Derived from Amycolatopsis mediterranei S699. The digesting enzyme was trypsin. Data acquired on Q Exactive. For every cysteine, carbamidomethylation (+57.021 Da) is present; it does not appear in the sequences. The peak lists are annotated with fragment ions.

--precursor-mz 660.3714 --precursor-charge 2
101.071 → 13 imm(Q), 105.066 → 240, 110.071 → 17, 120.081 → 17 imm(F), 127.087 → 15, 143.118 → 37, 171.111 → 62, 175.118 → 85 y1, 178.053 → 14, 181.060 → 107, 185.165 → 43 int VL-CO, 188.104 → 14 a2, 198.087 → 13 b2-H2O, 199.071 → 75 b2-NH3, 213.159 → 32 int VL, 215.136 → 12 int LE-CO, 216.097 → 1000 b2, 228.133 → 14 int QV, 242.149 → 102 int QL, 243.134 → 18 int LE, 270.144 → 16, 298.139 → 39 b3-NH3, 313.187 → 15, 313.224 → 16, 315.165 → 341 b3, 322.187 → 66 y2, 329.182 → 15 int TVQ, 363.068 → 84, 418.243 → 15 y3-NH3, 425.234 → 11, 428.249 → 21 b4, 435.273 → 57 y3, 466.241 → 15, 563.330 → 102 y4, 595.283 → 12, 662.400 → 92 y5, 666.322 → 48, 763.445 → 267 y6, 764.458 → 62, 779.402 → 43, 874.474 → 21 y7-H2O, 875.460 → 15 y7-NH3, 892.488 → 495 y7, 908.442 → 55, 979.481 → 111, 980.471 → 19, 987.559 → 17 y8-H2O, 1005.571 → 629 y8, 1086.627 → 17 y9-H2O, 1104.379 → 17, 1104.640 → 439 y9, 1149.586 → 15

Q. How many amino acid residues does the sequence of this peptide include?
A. It has 11 residues.

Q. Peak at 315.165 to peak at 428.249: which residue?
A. The interval measures 113.084 and matches leucine or isoleucine (L/I), residue mass 113.084.

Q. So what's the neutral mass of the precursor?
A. 1318.728 Da, i.e. (m/z − 1.00728) × 2.

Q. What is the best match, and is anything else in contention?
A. SQVLETVQLFR [99%]